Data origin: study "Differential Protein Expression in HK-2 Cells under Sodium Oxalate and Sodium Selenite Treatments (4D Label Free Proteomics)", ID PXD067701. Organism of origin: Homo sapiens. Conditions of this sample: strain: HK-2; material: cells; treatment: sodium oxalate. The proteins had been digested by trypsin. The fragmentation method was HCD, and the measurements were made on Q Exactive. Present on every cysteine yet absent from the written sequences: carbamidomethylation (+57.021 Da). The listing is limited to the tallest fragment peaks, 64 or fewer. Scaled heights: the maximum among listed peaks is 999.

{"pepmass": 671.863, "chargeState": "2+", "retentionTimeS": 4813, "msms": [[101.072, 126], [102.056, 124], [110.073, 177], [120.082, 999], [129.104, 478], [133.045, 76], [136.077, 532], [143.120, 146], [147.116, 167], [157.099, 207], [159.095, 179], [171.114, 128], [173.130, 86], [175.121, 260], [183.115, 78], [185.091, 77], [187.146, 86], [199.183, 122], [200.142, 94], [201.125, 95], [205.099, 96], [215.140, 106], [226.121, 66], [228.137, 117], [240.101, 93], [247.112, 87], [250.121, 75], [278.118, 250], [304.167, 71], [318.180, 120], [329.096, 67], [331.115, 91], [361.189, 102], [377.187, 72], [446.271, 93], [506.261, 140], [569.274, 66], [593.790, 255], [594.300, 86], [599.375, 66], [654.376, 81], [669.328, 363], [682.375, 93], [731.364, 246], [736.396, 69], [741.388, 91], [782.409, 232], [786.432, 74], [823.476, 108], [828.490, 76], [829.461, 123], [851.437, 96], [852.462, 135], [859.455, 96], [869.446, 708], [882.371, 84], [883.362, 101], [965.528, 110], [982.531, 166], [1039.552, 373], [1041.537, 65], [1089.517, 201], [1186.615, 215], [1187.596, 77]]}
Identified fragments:
imm E	102.056
imm F	120.082
a2+	129.104
imm Y	136.077
int. GL-CO	143.120
b2+	157.099
int. GL	171.114
int. LS-CO	173.130
y1+	175.121
int. LS-H2O	183.115
int. LS	201.125
int. FG	205.099
b3+	304.167
b4+	361.189
y4+	506.261
y5+	669.328
y6+	782.409
y7-H2O+	851.437
y7+	869.446
y8+	982.531
b10+	1039.552
y10+	1186.615
Rank 1: GVFGLSLYTTER (prob. 99%)
Chemical formula: C61H95N15O19
Intensity explained: 55%
Bond coverage: 9 of 11
Neutral mass: 1341.711 Da